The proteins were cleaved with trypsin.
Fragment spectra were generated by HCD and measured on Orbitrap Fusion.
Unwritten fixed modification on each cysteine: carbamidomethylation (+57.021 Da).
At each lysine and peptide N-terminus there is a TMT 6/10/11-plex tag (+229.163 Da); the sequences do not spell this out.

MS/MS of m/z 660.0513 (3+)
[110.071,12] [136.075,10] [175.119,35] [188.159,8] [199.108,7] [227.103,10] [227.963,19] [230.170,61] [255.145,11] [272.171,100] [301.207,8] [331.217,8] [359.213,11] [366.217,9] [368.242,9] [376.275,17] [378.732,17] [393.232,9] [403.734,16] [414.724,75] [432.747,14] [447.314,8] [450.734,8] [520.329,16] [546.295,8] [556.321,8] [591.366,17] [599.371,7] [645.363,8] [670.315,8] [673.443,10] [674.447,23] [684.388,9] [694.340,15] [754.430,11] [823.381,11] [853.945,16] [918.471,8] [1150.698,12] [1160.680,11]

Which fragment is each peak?
376.275 y(1) +K
520.329 y(3) +GS
591.366 y(4) +A
754.430 y(5) +Y
1150.698 y(9)
331.217 b(1) +T
414.724 b(5)^2
556.321 b(8)^2 +GLL
136.075 imm. Y
230.170 cleaved tag

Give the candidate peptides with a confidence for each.
TERPN[Deamidated]GLLIYAGSK
Probability: 98%
Could also be: -

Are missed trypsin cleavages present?
Missed sites: 0.

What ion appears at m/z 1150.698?
The m/z 1150.698 peak is y(9), meaning the last 9 residues (GLLIYAGSK), charge 1+.

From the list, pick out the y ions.
y1, y3, y4, y5 and y9.